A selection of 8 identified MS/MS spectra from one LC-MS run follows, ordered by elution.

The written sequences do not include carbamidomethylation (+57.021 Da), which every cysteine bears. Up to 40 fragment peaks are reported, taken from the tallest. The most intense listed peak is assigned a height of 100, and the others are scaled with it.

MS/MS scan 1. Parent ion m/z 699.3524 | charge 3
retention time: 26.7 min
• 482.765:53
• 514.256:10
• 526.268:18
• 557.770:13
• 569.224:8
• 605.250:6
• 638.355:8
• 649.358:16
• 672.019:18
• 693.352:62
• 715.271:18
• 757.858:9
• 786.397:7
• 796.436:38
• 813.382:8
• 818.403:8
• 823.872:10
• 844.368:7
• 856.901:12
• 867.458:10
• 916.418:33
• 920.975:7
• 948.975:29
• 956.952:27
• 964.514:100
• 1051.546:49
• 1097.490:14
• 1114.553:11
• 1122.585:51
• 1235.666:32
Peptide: QAGEEAM(+15.99)KLASPAFSEASKK - probable, 90%
PTMs: oxidation on M7; Matched intensity: 67%; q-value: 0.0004; Precursor neutral mass: 2095.035 Da; Residues the ladder does not order: Q1-A2, G3-K8, A13-F14, S15-K20
Ion assignments: 482.765 [y(9)++], 514.256 [b(10)-H2O++], 557.770 [b(11)-H2O++], 569.224 [b(6)-NH3], 649.358 [y(6)], 693.352 [parent-H2O+++], 715.271 [b(7)-H2O], 823.872 [b(16)-NH3++], 867.458 [y(8)], 948.975 [y(18)++], 964.514 [y(9)], 1051.546 [y(10)], 1122.585 [y(11)], 1235.666 [y(12)]

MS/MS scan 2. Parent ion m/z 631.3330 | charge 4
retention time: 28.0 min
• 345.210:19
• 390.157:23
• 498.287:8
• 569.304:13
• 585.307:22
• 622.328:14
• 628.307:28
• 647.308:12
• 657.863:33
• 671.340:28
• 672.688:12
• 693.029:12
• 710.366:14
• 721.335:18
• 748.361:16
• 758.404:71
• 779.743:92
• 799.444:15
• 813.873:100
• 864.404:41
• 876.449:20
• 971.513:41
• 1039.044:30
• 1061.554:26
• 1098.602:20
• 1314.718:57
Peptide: GKPYEGSITKM(+15.99)PFVATKYYKPT - probable, 90%
PTMs: oxidation on M11; Matched intensity: 46%; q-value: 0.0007; Precursor neutral mass: 2521.303 Da; Residues the ladder does not order: G1-K2, P3-Y4, E5-K10, P12-V14, A15-T16, K20-T22
Ion assignments: 345.210 [y(3)], 647.308 [internal PYEGSI], 657.863 [y(11)++], 671.340 [y(5)], 693.029 [y(18)+++], 779.743 [y(20)+++], 799.444 [y(6)], 971.513 [y(8)], 1039.044 [y(18)++], 1061.554 [b(10)], 1314.718 [y(11)]

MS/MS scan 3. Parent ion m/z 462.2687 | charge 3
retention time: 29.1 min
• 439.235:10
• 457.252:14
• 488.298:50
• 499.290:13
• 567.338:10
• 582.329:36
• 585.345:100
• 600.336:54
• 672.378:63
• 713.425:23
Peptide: KQLETLSPPIMK - probable, 90%
PTMs: none; Matched intensity: 91%; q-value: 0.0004; Precursor neutral mass: 1383.784 Da; Residues the ladder does not order: K1-E4, P9-K12
Ion assignments: 488.298 [y(4)], 499.290 [b(4)], 582.329 [b(5)-H2O], 585.345 [y(5)], 600.336 [b(5)], 672.378 [y(6)], 713.425 [b(6)]

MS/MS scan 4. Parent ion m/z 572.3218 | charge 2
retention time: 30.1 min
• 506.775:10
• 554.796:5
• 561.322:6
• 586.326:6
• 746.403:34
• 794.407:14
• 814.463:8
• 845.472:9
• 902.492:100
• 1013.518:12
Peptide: LQGVGQCLIR - probable, 90%
PTMs: only the fixed ones; Matched intensity: 79%; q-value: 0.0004; Precursor neutral mass: 1142.629 Da; Residues the ladder does not order: L1-Q2, G5-Q6, C7-R10
Ion assignments: 561.322 [y(4)], 746.403 [y(6)], 845.472 [y(7)], 902.492 [y(8)], 1013.518 [y(9)-NH3]

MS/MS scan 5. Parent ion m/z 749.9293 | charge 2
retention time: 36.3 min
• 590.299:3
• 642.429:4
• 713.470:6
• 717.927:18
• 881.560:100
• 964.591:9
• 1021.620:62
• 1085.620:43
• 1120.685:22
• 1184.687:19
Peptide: SNIVGM(+15.99)PAALLLQR - probable, 90%
PTMs: oxidation on M6; Matched intensity: 99%; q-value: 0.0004; Precursor neutral mass: 1497.844 Da; Residues the ladder does not order: S1-I3, G5-M6, P7-A8, L10-R14
Ion assignments: 642.429 [y(5)], 713.470 [y(6)], 717.927 [parent-CH4SO++], 881.560 [y(8)], 964.591 [y(9)-CH4SO], 1021.620 [y(10)-CH4SO], 1085.620 [y(10)], 1120.685 [y(11)-CH4SO], 1184.687 [y(11)]

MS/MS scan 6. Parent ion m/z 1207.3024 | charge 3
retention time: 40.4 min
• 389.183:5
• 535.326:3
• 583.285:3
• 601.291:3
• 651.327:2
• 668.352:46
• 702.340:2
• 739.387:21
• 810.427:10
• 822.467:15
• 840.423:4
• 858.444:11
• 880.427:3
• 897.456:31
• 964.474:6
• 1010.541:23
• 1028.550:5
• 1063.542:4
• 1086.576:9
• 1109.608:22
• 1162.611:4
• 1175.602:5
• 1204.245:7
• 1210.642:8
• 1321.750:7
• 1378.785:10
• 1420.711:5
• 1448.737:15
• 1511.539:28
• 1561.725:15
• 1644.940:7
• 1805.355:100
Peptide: SGTQGAVTGVGLSIGYPTASDGPPAGLVVISAAPGGPANR - probable, 90%
PTMs: none; Matched intensity: 57%; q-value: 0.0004; Precursor neutral mass: 3618.885 Da; Residues the ladder does not order: S1-V7, G9-V10, G11-L12, S13-Y16, P17-G22, P23-A25, L27-V28, P34-R40
Ion assignments: 535.326 [internal PPAGLV], 583.285 [b(7)-H2O], 601.291 [b(7)], 651.327 [y(7)-NH3], 668.352 [y(7)], 702.340 [b(8)], 739.387 [y(8)], 810.427 [y(9)], 822.467 [y(18)++], 840.423 [b(10)-H2O], 858.444 [b(10)], 880.427 [y(10)-NH3], 897.456 [y(10)], 1010.541 [y(11)], 1028.550 [b(12)], 1086.576 [y(24)++], 1109.608 [y(12)], 1210.642 [b(14)-H2O], 1321.750 [y(14)], 1378.785 [y(15)], 1448.737 [b(16)]

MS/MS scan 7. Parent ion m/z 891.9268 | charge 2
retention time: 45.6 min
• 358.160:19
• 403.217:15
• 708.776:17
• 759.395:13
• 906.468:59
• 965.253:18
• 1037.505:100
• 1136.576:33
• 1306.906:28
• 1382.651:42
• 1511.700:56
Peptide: SALEDMVMFNLERID - probable, 90%
PTMs: none; Matched intensity: 81%; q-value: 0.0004; Protein's organism: Arabidopsis thaliana; Precursor neutral mass: 1781.839 Da; Residues the ladder does not order: S1-L3, D5-M6, N10-D15
Ion assignments: 358.160 [internal LED], 759.395 [y(6)], 906.468 [y(7)], 1037.505 [y(8)], 1136.576 [y(9)], 1382.651 [y(11)], 1511.700 [y(12)]

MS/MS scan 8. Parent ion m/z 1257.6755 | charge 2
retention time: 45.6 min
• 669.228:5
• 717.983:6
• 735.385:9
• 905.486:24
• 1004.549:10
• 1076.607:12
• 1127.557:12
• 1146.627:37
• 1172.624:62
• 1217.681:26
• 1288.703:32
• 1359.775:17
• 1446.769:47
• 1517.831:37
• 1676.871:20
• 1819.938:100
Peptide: GLPLGSGLGSSAASAAAAAVAVNEIFGR - probable, 90%
PTMs: none; Matched intensity: 84%; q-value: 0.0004; Precursor neutral mass: 2513.336 Da; Residues the ladder does not order: G1-L2, P3-L8, G9-A12, S14-A15, A21-V22, N23-R28
Ion assignments: 735.385 [y(6)], 905.486 [y(8)], 1004.549 [y(9)], 1146.627 [y(11)], 1172.624 [y(26)++], 1217.681 [y(12)], 1288.703 [y(13)], 1446.769 [y(15)], 1517.831 [y(16)], 1819.938 [y(20)]

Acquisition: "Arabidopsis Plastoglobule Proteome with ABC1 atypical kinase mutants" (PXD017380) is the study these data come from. Origin (species): Arabidopsis thaliana. Experimental condition: strain: Col-0; time: 2.5 weeks growth; medium: soil, 16 hour photoperiod. The proteins underwent trypsin digestion. Instrument | Q Exactive.